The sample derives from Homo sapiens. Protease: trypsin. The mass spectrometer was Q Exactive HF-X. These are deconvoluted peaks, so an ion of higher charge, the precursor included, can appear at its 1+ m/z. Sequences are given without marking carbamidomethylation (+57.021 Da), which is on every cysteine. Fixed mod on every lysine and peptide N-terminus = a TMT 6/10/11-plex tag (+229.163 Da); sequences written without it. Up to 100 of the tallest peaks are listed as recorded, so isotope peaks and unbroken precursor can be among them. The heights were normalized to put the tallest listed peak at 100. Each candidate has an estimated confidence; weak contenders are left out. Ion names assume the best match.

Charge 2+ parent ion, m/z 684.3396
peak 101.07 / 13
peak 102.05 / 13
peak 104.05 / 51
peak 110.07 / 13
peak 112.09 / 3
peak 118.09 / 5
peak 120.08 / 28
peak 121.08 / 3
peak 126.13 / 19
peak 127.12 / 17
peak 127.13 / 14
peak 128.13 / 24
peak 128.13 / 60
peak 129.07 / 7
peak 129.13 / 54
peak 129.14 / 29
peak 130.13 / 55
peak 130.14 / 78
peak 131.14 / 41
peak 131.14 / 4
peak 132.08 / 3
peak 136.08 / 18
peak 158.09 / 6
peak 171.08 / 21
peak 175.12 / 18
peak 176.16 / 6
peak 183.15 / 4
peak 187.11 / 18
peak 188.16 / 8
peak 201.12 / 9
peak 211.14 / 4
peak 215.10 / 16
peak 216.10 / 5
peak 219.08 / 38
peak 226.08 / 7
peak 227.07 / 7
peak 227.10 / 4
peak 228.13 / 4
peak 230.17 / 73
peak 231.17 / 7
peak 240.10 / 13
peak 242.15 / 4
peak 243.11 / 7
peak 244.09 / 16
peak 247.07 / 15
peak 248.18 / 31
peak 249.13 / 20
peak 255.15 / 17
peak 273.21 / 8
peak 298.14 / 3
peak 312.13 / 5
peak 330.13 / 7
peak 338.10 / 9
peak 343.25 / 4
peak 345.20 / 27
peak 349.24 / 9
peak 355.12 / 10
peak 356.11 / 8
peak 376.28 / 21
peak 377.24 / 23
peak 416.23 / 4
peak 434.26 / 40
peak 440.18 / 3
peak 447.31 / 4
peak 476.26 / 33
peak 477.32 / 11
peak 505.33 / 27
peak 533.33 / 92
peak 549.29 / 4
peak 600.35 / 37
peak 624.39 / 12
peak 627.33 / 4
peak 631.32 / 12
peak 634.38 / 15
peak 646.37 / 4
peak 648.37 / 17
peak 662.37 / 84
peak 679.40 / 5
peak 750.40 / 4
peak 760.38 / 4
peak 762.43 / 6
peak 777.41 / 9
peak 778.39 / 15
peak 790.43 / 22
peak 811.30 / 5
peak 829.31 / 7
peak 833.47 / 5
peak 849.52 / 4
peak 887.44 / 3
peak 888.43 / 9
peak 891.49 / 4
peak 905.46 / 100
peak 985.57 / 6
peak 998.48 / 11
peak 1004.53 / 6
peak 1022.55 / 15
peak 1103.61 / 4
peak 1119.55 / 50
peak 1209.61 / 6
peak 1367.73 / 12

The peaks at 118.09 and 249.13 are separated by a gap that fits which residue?
Spacing 131.04 -> methionine (M), residue mass 131.04.

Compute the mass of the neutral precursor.
(m/z − 1.00728) × 2 = 1366.665 Da.

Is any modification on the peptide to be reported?
No modification to report.

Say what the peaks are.
| m/z | ion |
|---|---|
| 118.09 | y1 +V |
| 249.13 | y2 +M |
| 377.24 | b1 +F |
| 434.26 | b2 +G |
| 533.33 | b3 +V |
| 662.37 | b4 +E |
| 790.43 | b5 +Q |
| 905.46 | b6 +D |
| 1004.53 | b7 +V |
| 1119.55 | b8 +D |
| 887.44 | b6-H2O |
| 888.43 | b6-NH3 |
| 349.24 | a1 |
| 505.33 | a3 |
| 634.38 | a4 |
| 762.43 | a5 |
| 187.11 | internal-DV-CO |
| 215.10 | internal-DV |
| 216.10 | internal-QD-CO |
| 219.08 | internal-DM-CO |
| 244.09 | internal-QD |
| 247.07 | internal-DM |
| 330.13 | internal-DVD |
| 101.07 | imm Q |
| 102.05 | imm E |
| 104.05 | imm M |
| 120.08 | imm F |
| 230.17 | intact tag |
| 126.13 | reporter ion |
| 127.12 | reporter ion |
| 127.13 | reporter ion |
| 128.13 | reporter ion |
| 128.13 | reporter ion |
| 129.13 | reporter ion |
| 129.14 | reporter ion |
| 130.13 | reporter ion |
| 130.14 | reporter ion |
| 131.14 | reporter ion |
| 131.14 | reporter ion |
| 121.08 | imm F isotope |
| 231.17 | intact tag isotope |

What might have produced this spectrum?
FGVEQDVDMV [99%]

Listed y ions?
y1 and y2.

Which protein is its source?
Pyruvate kinase PKM (PKM, P14618), residues 231 to 240.